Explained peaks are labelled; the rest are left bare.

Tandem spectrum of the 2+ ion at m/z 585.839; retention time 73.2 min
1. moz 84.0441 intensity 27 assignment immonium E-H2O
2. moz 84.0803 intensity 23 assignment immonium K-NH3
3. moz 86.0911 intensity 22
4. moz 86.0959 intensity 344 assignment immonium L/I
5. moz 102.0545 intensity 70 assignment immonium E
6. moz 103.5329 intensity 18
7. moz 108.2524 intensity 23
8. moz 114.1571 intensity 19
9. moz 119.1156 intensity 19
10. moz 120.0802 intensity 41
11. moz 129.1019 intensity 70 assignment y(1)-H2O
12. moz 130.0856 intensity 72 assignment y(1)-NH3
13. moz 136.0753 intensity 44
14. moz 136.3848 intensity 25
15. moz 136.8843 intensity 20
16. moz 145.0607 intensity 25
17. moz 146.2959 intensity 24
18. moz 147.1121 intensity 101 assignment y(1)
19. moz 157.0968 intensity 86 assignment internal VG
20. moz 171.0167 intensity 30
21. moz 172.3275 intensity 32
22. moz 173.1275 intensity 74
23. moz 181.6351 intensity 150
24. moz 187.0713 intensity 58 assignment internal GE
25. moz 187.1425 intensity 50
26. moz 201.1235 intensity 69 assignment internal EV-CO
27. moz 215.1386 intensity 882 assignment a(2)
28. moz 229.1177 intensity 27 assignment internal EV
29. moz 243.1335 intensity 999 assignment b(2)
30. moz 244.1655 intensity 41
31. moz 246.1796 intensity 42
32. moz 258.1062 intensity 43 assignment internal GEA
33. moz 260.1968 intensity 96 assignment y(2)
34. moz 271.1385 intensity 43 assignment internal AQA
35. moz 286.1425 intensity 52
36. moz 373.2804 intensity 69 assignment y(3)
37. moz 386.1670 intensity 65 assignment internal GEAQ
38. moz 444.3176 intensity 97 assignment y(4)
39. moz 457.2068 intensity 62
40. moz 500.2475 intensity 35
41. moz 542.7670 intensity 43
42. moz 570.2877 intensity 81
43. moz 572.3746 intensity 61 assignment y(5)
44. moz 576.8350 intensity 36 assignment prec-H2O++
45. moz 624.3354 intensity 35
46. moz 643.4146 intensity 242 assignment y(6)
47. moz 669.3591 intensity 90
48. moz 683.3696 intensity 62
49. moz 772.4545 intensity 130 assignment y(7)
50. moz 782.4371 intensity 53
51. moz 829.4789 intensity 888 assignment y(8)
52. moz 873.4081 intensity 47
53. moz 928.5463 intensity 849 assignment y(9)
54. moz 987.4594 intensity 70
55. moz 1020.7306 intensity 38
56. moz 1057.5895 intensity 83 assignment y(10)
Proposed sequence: LEVGEAQALLK
How sure: 99%
Modifications: none
Elemental formula: C52H91N13O17
Calculated monoisotopic mass: 1169.6656 Da
Bond coverage: 10 of 10
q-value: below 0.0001
Measured neutral mass: 1169.663 Da

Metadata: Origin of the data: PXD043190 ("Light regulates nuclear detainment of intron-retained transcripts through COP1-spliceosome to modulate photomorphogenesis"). Source species: Arabidopsis thaliana. Experimental condition: genotype: DCS2 overexpression (YFP tag); treatment: immunoprecipitation bait DCS2 (YFP tag). Cleavage enzyme: trypsin. Note that the data were acquired on Orbitrap Fusion with HCD fragmentation.